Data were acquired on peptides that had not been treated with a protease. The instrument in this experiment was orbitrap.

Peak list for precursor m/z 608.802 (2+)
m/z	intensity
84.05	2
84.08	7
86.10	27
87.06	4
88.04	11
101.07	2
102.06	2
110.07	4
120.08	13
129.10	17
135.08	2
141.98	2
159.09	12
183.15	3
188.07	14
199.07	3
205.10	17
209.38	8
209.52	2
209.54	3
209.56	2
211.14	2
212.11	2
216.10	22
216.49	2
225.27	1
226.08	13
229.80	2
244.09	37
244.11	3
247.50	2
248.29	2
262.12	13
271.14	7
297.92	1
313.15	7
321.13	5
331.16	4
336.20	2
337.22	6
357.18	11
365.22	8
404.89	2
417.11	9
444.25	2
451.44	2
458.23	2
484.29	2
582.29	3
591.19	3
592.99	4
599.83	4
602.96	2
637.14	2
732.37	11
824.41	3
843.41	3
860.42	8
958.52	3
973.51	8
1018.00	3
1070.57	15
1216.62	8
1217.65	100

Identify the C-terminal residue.
Tryptophan, symbol W.

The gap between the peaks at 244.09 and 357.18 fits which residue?
A residue mass of 113.08, that of leucine or isoleucine (L/I), matches the observed gap of 113.09.

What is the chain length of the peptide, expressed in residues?
10 residues in total.

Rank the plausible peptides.
NEIQKNIDGW - firm

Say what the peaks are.
| m/z | ion |
|---|---|
| 205.10 | y1 |
| 262.12 | y2 |
| 732.37 | y6 |
| 860.42 | y7 |
| 973.51 | y8 |
| 244.09 | b2 |
| 357.18 | b3 |
| 244.11 | y2-H2O |
| 843.41 | y7-NH3 |
| 226.08 | b2-H2O |
| 87.06 | a1 |
| 216.10 | a2 |
| 484.29 | IQKN internal |
| 84.05 | imm. E-H2O |
| 84.08 | imm. K-NH3 |
| 86.10 | imm. L/I |
| 88.04 | imm. D |
| 101.07 | imm. Q |
| 102.06 | imm. E |
| 159.09 | imm. W |